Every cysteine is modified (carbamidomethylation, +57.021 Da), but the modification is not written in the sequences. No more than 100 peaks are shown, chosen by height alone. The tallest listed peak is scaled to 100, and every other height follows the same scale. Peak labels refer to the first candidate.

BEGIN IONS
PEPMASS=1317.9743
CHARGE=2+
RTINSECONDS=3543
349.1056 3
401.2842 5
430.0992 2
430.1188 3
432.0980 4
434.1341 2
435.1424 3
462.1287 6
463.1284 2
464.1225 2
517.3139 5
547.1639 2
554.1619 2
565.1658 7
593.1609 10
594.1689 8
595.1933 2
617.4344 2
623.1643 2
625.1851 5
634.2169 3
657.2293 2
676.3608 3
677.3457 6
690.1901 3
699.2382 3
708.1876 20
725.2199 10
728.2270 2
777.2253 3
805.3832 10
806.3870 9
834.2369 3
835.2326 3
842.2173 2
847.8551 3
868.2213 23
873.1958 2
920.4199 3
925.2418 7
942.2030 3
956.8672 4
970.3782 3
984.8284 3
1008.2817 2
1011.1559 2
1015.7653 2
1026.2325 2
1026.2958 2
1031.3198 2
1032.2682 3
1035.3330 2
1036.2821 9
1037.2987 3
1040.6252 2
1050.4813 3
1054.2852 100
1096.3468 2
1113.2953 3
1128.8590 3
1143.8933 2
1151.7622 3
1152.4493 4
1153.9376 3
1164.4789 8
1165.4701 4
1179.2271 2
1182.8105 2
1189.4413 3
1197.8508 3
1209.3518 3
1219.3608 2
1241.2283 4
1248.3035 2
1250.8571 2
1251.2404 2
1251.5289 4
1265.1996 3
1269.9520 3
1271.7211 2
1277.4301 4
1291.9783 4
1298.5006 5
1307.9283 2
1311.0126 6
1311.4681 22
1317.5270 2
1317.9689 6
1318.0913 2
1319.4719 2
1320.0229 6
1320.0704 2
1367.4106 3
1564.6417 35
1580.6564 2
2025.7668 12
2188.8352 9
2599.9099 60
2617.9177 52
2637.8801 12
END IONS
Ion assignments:
ion	m/z
y3	401.28
y6	805.38
y7	920.42
y9	1164.48
y10	1251.53
y13	1564.64
y17	2025.77
y18	2188.84
y19++	1152.45
b6	725.22
b4-NH3	430.10
b5-NH3	593.16
b6-NH3	708.19
b7-NH3	868.22
b8-NH3	925.24
b9-NH3	1054.29
b12-NH3	1367.41
internal-DCGE	462.13
internal-DCGE iso1	463.13
y6 iso1	806.39
Proposed peptide: CNGDYDCGEPDTSDEDECDIIR, probability 90%
Mass error: -3.3 ppm; Bonds covered: 10 of 21; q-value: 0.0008

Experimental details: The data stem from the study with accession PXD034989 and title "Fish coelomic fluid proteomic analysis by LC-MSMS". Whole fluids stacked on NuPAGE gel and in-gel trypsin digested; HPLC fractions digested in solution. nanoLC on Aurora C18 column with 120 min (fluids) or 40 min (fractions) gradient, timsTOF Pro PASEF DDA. The proteins were cleaved with trypsin. Measured on timsTOF Pro.